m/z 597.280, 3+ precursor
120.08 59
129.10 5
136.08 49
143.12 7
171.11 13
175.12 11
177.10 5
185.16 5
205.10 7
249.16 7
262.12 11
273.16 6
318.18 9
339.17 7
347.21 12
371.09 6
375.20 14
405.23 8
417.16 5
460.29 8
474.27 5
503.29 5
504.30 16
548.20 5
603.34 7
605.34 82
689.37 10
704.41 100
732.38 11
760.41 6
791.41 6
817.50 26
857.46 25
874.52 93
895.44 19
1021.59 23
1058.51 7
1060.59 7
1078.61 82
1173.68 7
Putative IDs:
1) TADEMIAYYEDLVEK	fairly confident
Chemical formula: C79H120N16O29S | Monoisotopic mass: 1788.8128 Da | Neutral mass: 1788.818 Da | Order not shown by the fragments: T1-E4, I6-A7, D11-K15
Fragment ions:
136.08	Y immonium
895.44	y7
732.38	y6
603.34	y5
1058.51	y8
548.20	b5
129.10	y1-H2O
417.16	b4
Probable second peptide in the scan: IGFGLVTVMVR, 2+, precursor 596.35. Ions: b2 171.11, y1 175.12, b3 318.18, b4 375.20, y3 405.23, y4 504.30, y5 605.34, y6 704.41, y7 817.50, y8 874.52, y9 1021.59, y10 1078.61

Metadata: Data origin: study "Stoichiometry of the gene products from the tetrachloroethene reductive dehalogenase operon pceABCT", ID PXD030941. Proteins were subjected to digestion with trypsin. Acquired on Orbitrap Exploris 480.